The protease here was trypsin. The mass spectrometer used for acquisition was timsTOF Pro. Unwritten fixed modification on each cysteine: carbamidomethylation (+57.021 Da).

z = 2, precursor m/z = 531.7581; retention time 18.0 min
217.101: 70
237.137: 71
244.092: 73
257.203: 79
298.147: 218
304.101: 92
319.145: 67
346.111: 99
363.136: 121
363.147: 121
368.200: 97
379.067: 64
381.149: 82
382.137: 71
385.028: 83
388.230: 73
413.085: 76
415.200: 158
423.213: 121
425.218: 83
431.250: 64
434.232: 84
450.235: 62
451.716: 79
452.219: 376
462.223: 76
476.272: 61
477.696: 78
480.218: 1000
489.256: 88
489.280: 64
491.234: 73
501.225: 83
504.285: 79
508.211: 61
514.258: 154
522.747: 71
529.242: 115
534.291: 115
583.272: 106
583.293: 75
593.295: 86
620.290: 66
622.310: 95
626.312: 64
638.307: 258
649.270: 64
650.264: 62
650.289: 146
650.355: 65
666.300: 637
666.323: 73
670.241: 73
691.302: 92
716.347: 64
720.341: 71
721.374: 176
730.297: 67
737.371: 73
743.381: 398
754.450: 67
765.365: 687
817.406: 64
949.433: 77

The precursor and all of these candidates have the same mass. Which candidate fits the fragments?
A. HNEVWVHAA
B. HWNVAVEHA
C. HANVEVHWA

A fits best. How many b and y ions match? 7 for A, 0 for B and 0 for C.

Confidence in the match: 95%
Interpreted peaks: 298.147 is y3; 363.136 is b3-H2O; 381.149 is b3; 423.213 is int WVH; 451.716 is b7²⁺; 480.218 is b4; 522.747 is p-H2O²⁺; 529.242 is int NEVW; 583.293 is y5; 649.270 is b5-NH3; 666.300 is b5; 737.371 is a6; 765.365 is b6